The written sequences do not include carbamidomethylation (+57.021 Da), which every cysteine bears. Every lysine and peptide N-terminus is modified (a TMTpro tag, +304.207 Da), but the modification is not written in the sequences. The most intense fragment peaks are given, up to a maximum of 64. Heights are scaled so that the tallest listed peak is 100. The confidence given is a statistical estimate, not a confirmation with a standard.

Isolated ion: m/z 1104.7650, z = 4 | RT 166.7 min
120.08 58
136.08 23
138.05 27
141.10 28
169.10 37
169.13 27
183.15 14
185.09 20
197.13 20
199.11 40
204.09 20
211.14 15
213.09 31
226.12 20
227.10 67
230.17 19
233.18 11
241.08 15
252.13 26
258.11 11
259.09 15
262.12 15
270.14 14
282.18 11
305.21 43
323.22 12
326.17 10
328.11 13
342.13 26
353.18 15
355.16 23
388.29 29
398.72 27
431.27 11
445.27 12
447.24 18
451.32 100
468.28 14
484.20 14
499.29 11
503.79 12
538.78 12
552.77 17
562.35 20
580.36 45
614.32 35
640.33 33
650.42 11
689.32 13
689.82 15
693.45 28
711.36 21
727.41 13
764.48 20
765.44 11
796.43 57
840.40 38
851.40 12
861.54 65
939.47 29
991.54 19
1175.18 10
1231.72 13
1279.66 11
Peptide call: GHDLS[+79.9663]PLASDILTNTS[+79.9663]GSM[+15.9949]DEGDDYLPATTPALEK [long shot]; or GHDLS[+79.9663]PLASDILTNTSGS[+79.9663]M[+15.9949]DEGDDYLPATTPALEK [long shot]; or GHDLS[+79.9663]PLASDILT[+79.9663]NTSGSM[+15.9949]DEGDDYLPATTPALEK [long shot]; or GHDLS[+79.9663]PLASDILTNT[+79.9663]SGSM[+15.9949]DEGDDYLPATTPALEK [long shot]
The site of the modification is ambiguous.
Marked peaks, assuming the first:
120.08 58 unassigned
136.08 23 imm Y
138.05 27 unassigned
141.10 28 unassigned
169.10 37 unassigned
169.13 27 unassigned
183.15 14 unassigned
185.09 20 unassigned
197.13 20 unassigned
199.11 40 unassigned
204.09 20 unassigned
211.14 15 unassigned
213.09 31 unassigned
226.12 20 unassigned
227.10 67 unassigned
230.17 19 unassigned
233.18 11 unassigned
241.08 15 unassigned
252.13 26 int(PAT-H2O)
258.11 11 unassigned
259.09 15 unassigned
262.12 15 unassigned
270.14 14 int(PAT)
282.18 11 int(PLA)
305.21 43 intact tag
323.22 12 unassigned
326.17 10 unassigned
328.11 13 unassigned
342.13 26 unassigned
353.18 15 unassigned
355.16 23 unassigned
388.29 29 unassigned
398.72 27 b5-H3PO4²⁺
431.27 11 y5²⁺
445.27 12 unassigned
447.24 18 b6-H3PO4²⁺
451.32 100 y1
468.28 14 unassigned
484.20 14 unassigned
499.29 11 b2
503.79 12 b7-H3PO4²⁺
538.78 12 unassigned
552.77 17 b7²⁺
562.35 20 y2-H2O
580.36 45 y2
614.32 35 b3
640.33 33 b10-H3PO4²⁺
650.42 11 unassigned
689.32 13 b10²⁺
689.82 15 b10²⁺ iso1
693.45 28 y3
711.36 21 unassigned
727.41 13 b4
764.48 20 y4
765.44 11 unassigned
796.43 57 b5-H3PO4
840.40 38 unassigned
851.40 12 unassigned
861.54 65 y5
939.47 29 unassigned
991.54 19 unassigned
1175.18 10 unassigned
1231.72 13 y9
1279.66 11 b10-H3PO4

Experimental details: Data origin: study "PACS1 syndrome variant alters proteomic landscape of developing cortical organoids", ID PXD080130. Origin (species): Homo sapiens. Experimental condition: material: cortical organoids. Digest: trypsin. The measurements used Orbitrap Fusion Lumos as the mass spectrometer and HCD for fragmentation.